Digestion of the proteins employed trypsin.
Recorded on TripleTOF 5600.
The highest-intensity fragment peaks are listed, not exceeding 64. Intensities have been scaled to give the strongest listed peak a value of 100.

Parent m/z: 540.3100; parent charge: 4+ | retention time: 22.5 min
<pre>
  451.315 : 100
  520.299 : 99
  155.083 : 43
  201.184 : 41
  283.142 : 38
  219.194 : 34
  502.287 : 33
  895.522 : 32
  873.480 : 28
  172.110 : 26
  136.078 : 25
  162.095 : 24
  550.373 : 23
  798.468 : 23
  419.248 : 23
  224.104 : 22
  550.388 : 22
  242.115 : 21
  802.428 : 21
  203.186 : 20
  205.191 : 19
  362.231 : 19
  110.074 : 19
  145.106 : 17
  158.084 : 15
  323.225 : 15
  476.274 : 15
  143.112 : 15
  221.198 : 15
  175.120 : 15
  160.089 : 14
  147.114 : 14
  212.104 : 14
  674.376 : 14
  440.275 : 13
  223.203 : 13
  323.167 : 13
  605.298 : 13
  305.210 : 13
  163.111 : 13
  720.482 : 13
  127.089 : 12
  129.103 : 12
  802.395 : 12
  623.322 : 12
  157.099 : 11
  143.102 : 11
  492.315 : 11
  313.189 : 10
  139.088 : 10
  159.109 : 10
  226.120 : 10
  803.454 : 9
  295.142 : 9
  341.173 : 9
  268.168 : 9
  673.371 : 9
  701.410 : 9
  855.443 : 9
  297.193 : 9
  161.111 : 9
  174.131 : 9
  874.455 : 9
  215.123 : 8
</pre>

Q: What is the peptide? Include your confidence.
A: (itraq8)-GGTPGQAPGSVAGPGLVK(itraq8) (probable, 90%)

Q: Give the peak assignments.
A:
ion	m/z
y1	451.32
b3	520.30
b3-H2O	502.29
b7	873.48
b2	419.25
y2	550.39
b6	802.43
b1	362.23
b5	674.38
intact tag	305.21
y4	720.48
a3	492.32
b7-H2O	855.44

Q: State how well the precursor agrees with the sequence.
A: Error in ppm: -12.0 (calculated m/z 540.3165).